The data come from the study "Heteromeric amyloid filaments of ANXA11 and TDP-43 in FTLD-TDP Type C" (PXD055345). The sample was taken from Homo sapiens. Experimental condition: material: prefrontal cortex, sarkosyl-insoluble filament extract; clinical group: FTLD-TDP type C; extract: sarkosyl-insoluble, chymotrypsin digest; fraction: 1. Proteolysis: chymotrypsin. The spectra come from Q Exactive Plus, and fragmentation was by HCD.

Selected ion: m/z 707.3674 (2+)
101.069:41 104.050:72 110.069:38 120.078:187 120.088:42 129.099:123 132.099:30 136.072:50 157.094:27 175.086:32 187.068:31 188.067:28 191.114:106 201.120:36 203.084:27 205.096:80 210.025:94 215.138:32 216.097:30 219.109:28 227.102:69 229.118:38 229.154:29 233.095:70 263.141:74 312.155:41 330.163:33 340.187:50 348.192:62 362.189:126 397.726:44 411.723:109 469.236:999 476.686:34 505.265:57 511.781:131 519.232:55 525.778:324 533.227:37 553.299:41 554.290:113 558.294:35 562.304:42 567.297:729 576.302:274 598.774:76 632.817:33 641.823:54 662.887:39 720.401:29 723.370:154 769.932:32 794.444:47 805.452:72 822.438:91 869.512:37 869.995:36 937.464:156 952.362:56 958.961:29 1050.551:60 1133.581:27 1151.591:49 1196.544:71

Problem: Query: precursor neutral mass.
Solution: (m/z − 1.00728) × 2 = 1412.720 Da.

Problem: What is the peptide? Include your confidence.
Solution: AMIRGGHVDLTML
Probability: 99%

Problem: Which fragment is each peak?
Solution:
469.236	b9++
567.297	b11-H2O++
525.778	b10++
576.302	b11++
937.464	b9
723.370	b7
362.189	b7++
411.723	b8++
822.438	b8
263.141	y2
104.050	Imm-M
233.095	int. TM
1050.551	b10
641.823	b12++
1151.591	b11
794.444	a8
312.155	int. DLT-H2O
229.118	int. DL
632.817	b12-H2O++
330.163	int. DLT
215.138	int. LT
1133.581	b11-H2O
203.084	b2

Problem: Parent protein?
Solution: Succinyl-CoA:3-ketoacid coenzyme A transferase 1, mitochondrial (OXCT1, P55809), residues 387 to 399.

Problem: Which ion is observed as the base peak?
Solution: m/z 469.236 is due to b9++, that is, the first 9 residues (AMIRGGHVD), charge 2+.